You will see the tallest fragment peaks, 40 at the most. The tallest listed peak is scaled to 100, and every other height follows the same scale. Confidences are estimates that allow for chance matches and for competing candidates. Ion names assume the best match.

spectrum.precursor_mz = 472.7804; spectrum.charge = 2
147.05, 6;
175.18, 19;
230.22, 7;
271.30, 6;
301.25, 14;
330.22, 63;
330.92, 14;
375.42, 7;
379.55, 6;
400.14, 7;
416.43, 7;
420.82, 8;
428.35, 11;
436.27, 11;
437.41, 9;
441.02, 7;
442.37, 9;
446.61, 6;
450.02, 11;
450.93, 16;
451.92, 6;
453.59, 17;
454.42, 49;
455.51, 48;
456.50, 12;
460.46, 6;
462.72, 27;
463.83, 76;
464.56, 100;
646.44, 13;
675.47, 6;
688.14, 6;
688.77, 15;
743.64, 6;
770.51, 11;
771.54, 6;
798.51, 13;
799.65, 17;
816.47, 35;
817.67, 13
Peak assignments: no assignments
Putative peptide: no reliable match
Precursor neutral mass: 943.546 Da

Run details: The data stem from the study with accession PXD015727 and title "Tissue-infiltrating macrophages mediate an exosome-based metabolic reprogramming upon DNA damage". The material is from Mus musculus. Conditions of this sample: run type: fraction series; material: bone marrow-derived macrophage conditioned medium; medium: serum-free medium; time: 24 hours culture; extract: SDS-PAGE gel slices, in-gel trypsin digest. The digestion used trypsin. Instrument used: LTQ Orbitrap. Fragment tolerance: 0.5 m/z.